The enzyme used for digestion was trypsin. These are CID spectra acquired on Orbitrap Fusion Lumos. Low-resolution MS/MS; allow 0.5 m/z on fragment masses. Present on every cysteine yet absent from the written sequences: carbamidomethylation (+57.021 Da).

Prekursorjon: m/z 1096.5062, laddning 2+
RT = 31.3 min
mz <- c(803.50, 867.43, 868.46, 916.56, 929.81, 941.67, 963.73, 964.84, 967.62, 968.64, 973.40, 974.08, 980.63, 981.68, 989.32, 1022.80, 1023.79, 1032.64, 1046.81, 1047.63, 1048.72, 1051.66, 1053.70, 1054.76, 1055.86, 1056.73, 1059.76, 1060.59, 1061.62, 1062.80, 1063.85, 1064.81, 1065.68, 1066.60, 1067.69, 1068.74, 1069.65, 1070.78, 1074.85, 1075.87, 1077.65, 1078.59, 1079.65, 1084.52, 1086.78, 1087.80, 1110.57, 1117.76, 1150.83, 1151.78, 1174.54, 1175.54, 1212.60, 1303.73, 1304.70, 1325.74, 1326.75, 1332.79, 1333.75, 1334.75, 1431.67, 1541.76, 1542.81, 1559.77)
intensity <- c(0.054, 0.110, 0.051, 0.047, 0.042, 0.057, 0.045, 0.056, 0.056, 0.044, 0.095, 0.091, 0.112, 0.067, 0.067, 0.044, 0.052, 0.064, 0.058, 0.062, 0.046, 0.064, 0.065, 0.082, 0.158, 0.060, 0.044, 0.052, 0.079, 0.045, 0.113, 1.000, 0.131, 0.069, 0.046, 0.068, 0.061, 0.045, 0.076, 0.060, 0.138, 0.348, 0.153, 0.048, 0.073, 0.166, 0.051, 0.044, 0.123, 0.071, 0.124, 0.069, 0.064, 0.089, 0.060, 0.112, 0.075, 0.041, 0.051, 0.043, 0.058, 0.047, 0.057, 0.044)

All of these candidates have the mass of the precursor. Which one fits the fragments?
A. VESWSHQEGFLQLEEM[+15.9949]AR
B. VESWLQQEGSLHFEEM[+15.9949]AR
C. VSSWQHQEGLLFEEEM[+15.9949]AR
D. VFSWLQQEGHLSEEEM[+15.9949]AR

Answer: D
Matched ions (b and y): 3 for A, 4 for B, 3 for C and 15 for D.

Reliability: 99%
Explained peaks: {"y7": 867.43, "y7 iso1": 868.46, "y16++": 973.40, "y8": 980.63, "y8 iso1": 981.68, "precursor-H2O++": 1087.80, "y10": 1174.54, "y10 iso1": 1175.54, "b10": 1212.60, "y11": 1303.73, "y11 iso1": 1304.70, "b11": 1325.74, "b11 iso1": 1326.75, "y12": 1431.67, "y13-NH3": 1542.81, "y13": 1559.77}